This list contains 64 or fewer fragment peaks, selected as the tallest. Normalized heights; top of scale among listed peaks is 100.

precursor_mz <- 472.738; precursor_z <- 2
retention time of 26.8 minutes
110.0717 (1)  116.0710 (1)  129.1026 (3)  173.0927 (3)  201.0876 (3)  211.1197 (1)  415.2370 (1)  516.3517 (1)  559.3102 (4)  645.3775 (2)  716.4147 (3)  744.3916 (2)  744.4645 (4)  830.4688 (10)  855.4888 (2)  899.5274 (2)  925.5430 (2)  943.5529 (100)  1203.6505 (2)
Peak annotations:
173.0927  a2
201.0876  b2
559.3102  y5
744.3916  y7
Assignment: AENAPSKEV
Assignment confidence: 0.90
PTMs: none | Molecular formula: C39H65N11O16 | Share of listed intensity explained: 8% | Backbone bonds with an ion: 2 of 8 | Protein: Neutral amino acid transporter B(0) (SLC1A5, Q15758) | Location: 172-180 | Organism: Homo sapiens | Stretches of unproven order: A1-E2, N3-A4, P5-V9

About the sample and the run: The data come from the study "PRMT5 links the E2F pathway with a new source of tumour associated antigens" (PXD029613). The sample was obtained from Homo sapiens. The peptides were analyzed without enzymatic digestion. Data were collected on Orbitrap Fusion Lumos.